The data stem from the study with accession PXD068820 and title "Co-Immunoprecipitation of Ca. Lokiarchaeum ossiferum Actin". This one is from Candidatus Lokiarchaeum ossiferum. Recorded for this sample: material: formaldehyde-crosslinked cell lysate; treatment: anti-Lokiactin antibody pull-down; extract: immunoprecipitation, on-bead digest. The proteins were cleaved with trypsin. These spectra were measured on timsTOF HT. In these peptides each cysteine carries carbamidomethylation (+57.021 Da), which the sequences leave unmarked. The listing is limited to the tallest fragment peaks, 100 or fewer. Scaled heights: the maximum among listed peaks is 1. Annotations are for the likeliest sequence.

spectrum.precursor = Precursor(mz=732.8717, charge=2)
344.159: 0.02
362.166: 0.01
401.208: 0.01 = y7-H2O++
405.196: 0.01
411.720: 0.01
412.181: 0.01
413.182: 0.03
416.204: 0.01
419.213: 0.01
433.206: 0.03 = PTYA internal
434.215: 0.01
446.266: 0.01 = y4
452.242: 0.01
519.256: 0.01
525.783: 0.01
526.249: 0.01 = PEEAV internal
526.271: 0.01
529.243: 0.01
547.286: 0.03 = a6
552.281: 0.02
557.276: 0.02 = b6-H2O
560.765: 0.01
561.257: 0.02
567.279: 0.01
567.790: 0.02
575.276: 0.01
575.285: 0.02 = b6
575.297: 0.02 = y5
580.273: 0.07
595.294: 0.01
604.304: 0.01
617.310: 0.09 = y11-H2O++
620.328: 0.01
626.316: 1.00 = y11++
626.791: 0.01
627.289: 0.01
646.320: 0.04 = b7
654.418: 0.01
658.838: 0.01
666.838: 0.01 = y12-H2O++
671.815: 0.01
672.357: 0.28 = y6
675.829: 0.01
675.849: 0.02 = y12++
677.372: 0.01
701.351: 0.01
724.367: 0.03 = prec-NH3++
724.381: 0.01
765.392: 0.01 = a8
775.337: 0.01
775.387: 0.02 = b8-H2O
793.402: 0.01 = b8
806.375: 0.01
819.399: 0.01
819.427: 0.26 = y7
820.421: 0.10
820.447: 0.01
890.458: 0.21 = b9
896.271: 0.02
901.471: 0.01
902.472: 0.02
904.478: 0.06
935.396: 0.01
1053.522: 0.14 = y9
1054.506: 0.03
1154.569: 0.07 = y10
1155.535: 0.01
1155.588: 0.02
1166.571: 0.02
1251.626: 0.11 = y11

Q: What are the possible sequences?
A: GGVPTYAFPEEAVK, 99%

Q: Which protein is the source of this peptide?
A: Acetate--CoA ligase [ADP-forming] I (NEF87_001703, A0ABY6HPG9), residues 432 to 445.

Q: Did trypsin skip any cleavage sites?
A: Zero missed sites.

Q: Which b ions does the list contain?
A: b6, b7, b8 and b9.

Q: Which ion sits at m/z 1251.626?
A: m/z 1251.626, ion y11, the last 11 residues (PTYAFPEEAVK), charge 1+.